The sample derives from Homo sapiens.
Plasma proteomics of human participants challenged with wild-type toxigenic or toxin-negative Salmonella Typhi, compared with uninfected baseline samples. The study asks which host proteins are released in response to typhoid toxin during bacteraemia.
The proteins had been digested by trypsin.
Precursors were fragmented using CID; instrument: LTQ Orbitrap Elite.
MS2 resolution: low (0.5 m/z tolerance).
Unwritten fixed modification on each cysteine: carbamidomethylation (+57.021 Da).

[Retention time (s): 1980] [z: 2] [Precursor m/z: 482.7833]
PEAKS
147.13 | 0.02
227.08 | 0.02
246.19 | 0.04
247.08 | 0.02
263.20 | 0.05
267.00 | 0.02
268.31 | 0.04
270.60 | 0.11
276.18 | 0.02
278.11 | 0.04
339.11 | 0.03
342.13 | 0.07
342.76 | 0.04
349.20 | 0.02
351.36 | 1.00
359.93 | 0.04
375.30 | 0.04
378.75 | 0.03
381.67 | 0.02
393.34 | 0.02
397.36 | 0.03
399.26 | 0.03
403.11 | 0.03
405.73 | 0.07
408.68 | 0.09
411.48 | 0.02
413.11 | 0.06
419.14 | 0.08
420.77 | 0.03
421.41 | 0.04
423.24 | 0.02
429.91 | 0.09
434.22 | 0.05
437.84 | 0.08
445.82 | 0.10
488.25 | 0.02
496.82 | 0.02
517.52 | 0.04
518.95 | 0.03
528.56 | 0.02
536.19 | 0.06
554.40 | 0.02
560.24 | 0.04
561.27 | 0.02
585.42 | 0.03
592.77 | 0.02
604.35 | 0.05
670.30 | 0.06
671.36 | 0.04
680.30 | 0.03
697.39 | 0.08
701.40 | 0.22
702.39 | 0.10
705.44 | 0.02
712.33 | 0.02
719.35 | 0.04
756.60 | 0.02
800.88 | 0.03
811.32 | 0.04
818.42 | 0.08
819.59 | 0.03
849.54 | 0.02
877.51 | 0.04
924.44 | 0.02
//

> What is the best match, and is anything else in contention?
PGLHNSLVK
Conf.: very strong, 99%

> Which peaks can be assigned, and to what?
147.13 -> y1+, 246.19 -> y2+, 268.31 -> b3+, 342.13 -> y3-NH3+, 351.36 -> b7-H2O++, 560.24 -> y5+, 680.30 -> y6-NH3+, 697.39 -> y6+, 701.40 -> b7-H2O+, 719.35 -> b7+, 818.42 -> b8+, 819.59 -> b8+ iso1, 849.54 -> y8-H2O+

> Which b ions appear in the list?
b3, b7 and b8.